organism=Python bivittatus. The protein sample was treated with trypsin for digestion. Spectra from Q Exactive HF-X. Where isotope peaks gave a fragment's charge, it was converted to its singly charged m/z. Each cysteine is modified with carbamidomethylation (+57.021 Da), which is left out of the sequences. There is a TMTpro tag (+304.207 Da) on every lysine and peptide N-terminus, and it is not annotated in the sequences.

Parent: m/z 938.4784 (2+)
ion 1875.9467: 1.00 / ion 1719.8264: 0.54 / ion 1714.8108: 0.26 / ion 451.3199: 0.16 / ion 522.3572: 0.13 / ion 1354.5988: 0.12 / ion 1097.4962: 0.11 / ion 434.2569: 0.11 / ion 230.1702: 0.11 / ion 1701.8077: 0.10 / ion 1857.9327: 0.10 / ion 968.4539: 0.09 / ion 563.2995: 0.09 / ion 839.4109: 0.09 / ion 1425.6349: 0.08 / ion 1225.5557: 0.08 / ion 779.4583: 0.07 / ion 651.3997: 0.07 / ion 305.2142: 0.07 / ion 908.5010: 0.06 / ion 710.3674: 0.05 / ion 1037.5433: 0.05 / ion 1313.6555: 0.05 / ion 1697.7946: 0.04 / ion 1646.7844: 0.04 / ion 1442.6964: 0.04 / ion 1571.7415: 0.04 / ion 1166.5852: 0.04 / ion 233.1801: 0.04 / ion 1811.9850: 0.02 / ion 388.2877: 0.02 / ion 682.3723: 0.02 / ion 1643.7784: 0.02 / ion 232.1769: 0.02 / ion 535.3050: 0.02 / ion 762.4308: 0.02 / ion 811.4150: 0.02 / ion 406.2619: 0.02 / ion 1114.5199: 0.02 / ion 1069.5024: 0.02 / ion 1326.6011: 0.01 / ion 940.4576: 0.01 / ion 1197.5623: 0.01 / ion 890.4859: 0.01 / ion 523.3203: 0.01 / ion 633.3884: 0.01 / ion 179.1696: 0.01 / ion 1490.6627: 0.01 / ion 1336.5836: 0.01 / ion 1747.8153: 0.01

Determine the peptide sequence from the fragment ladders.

With a charge of 2+, the precursor at m/z 938.4784 amounts to 1874.942 Da as a neutral molecule.

y-ion series, C-terminus onward, starting at 19.018 (water plus a proton):
y1 451.3199: +432.3021 = K(+304.21)
y2 522.3572: +71.0373 = A
y3 651.3997: +129.0425 = E
y4 779.4583: +128.0586 = Q
y5 908.5010: +129.0427 = E
y6 1037.5433: +129.0423 = E
y7 1166.5852: +129.0419 = E
y8 1313.6555: +147.0703 = F
y9 1442.6964: +129.0409 = a mass that would fit E
The gap from the last y ion to the whole peptide (MH+) is 433.25, which corresponds to E with the terminal +304.21

From the N-terminus, the b series, with one proton (1.007) as its origin:
b1 434.2569: +433.2496 = E with the terminal +304.21
b2 563.2995: +129.0426 = a mass that would fit E
b3 710.3674: +147.0679 = F
b4 839.4109: +129.0435 = E
b5 968.4539: +129.0430 = E
b6 1097.4962: +129.0423 = E
b7 1225.5557: +128.0595 = Q
b8 1354.5988: +129.0431 = E
b9 1425.6349: +71.0361 = A
From the last b ion to the whole peptide (MH+ - H2O): 432.30 = K(+304.21)

The steps fix E<gap 129.0426>FEEEQEAK, where a mass stands for residues that they leave open.

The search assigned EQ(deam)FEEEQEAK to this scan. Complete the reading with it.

Gap 129.0426 -> Q(deam) (129.043)
The peptide's calculated mass is 1874.939 Da.

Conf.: firm
Assigned peaks: y1 = 451.3199, y2 = 522.3572, y3 = 651.3997, y4 = 779.4583, y5 = 908.5010, y6 = 1037.5433, y7 = 1166.5852, y8 = 1313.6555, y9 = 1442.6964, b1 = 434.2569, b2 = 563.2995, b3 = 710.3674, b4 = 839.4109, b5 = 968.4539, b6 = 1097.4962, b7 = 1225.5557, b8 = 1354.5988, b9 = 1425.6349, y3-H2O = 633.3884, y4-NH3 = 762.4308, y5-H2O = 890.4859, b8-H2O = 1336.5836, a1 = 406.2619, a2 = 535.3050, a3 = 682.3723, a4 = 811.4150, a5 = 940.4576, a6 = 1069.5024, a7 = 1197.5623, a8 = 1326.6011, parent = 1875.9467, whole tag = 305.2142